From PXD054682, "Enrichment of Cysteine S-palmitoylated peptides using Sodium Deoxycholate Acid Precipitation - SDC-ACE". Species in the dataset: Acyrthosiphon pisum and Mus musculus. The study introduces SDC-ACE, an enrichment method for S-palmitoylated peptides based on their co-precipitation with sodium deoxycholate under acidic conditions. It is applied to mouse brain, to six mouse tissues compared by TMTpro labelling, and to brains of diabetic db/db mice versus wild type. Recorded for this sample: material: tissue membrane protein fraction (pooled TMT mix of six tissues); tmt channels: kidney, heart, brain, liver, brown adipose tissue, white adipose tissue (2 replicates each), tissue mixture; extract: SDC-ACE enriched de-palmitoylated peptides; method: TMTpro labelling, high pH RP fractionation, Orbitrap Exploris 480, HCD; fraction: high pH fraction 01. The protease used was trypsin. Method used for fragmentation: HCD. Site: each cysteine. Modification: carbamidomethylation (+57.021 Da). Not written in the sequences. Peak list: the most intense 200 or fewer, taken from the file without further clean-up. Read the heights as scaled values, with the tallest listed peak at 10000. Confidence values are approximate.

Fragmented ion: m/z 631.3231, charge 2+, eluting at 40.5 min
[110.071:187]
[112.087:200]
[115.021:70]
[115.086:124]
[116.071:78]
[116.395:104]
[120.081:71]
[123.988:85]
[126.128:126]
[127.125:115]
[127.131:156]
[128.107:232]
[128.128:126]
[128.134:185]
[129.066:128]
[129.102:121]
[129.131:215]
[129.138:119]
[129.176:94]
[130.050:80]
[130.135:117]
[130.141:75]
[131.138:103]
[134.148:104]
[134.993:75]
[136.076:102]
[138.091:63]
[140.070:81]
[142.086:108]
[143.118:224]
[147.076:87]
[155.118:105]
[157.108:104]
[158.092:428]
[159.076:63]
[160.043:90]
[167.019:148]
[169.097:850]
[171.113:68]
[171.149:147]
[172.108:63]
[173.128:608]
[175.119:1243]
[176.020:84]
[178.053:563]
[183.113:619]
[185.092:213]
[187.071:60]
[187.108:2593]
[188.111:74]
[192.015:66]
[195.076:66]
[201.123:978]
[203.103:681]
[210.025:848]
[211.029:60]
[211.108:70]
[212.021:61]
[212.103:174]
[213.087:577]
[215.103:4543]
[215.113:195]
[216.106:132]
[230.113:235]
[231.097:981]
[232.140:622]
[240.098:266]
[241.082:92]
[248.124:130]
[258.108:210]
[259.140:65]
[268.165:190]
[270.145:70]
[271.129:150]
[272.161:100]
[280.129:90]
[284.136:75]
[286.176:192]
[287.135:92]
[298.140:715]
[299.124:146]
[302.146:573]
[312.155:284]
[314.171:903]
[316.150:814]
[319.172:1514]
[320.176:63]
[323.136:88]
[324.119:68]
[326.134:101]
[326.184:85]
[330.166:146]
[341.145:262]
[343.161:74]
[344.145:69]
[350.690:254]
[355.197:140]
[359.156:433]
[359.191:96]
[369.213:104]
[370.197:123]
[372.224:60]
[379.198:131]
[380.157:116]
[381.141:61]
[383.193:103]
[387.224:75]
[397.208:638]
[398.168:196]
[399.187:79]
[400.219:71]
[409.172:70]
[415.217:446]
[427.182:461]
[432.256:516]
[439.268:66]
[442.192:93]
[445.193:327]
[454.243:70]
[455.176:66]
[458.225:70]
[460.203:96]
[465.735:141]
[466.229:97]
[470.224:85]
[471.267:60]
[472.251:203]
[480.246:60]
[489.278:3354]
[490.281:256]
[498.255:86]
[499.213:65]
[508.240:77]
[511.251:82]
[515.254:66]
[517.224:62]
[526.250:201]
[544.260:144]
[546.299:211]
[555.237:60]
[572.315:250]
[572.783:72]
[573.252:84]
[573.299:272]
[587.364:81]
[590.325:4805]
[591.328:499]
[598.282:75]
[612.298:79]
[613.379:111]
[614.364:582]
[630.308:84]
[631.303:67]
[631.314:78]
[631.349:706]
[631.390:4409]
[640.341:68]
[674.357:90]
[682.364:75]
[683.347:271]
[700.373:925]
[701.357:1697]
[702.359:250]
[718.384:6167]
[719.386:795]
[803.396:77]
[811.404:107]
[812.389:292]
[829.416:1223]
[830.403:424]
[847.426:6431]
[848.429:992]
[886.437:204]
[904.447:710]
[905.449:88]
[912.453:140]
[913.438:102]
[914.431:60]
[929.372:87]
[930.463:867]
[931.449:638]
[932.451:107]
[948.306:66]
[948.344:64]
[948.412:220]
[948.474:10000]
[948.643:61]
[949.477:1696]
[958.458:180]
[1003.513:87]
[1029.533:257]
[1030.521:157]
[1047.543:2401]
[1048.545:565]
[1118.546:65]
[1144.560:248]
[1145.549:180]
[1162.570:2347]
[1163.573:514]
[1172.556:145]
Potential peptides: {"VDVTEQTGLSGR": "99%"}
Elemental formula: C51H88N16O21
Theoretical neutral mass: 1260.6310 Da
Mass error: +0.5 ppm
Intensity explained: 77%
Backbone bonds with an ion: 11 of 11
Protein match: Thioredoxin-related transmembrane protein 1 (Tmx1, Q8VBT0)
Protein positions: 83-94
Taxon: Mus musculus
Residues whose order the peaks leave open: none
Fragment assignments: 112.09 immonium R-NH3 | 143.12 int GL-CO | 157.11 y1-H2O | 158.09 y1-NH3 | 159.08 int TG | 171.11 int GL | 173.13 int VT-CO | 175.12 y1 | 183.11 int VT-H2O | 187.11 a2 | 188.11 a2 iso1 | 201.12 int VT | 203.10 int TE-CO | 212.10 int QT-H2O | 213.09 int TE-H2O | 215.10 b2 | 215.11 y2-NH3 | 216.11 b2 iso1 | 230.11 int QT | 231.10 int TE | 232.14 y2 | 240.10 int EQ-H2O | 258.11 int EQ | 272.16 int TGL | 286.18 a3 | 287.14 int QTG | 298.14 int DVT-H2O | 302.15 y3-NH3 | 312.16 int VTE-H2O | 314.17 b3 | 316.15 int DVT | 319.17 y3 | 320.18 y3 iso1 | 330.17 int VTE | 341.15 int TEQ-H2O | 350.69 y7-H2O++ | 359.16 int TEQ | 359.19 int TGLS | 387.22 a4 | 397.21 b4-H2O | 400.22 int QTGL | 415.22 b4 | 432.26 y4 | 445.19 int DVTE | 458.23 int VTEQ | 460.20 int TEQT | 465.74 y9-H2O++ | 466.23 y9-NH3++ | 471.27 y5-H2O | 472.25 y5-NH3 | 489.28 y5 | 490.28 y5 iso1 | 526.25 b5-H2O | 544.26 b5 | 572.32 y6-H2O | 572.78 y11-H2O++ | 573.30 y6-NH3 | 590.33 y6 | 591.33 y6 iso1 | 700.37 y7-H2O | 701.36 y7-NH3 | 702.36 y7-NH3 iso1 | 718.38 y7 | 719.39 y7 iso1 | 829.42 y8-H2O | 847.43 y8 | 848.43 y8 iso1 | 930.46 y9-H2O | 931.45 y9-NH3 | 932.45 y9-NH3 iso1 | 948.47 y9 | 949.48 y9 iso1 | 1029.53 y10-H2O | 1047.54 y10 | 1048.55 y10 iso1 | 1144.56 y11-H2O | 1145.55 y11-NH3 | 1162.57 y11 | 1163.57 y11 iso1